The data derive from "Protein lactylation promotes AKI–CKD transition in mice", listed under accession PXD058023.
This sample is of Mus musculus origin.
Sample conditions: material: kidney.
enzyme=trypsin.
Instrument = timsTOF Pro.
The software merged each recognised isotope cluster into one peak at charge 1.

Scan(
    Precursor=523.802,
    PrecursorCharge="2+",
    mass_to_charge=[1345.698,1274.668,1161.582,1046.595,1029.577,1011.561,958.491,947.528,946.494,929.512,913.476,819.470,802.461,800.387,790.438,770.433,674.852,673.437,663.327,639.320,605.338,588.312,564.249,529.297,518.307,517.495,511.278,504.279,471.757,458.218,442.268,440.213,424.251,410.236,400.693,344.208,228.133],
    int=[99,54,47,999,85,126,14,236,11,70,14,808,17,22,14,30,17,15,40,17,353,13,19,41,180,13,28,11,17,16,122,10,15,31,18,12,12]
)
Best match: VQK[hydroxyisobutyryl]SPVFR, 90%
Chemical formula: C48H79N13O13; Share of listed intensity explained: 79%; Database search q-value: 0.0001; Species: Mus musculus; Observed mass: 1045.589 Da; Order taken from the database: P5-R8
Ions assigned: b2 at 228.133 | y6²⁺ at 410.236 | b3-H2O at 424.251 | b3 at 442.268 | y4 at 518.307 | b4 at 529.297 | y5-NH3 at 588.312 | y5 at 605.338 | y6 at 819.470 | y7-H2O at 929.512 | y7 at 947.528 | p at 1046.595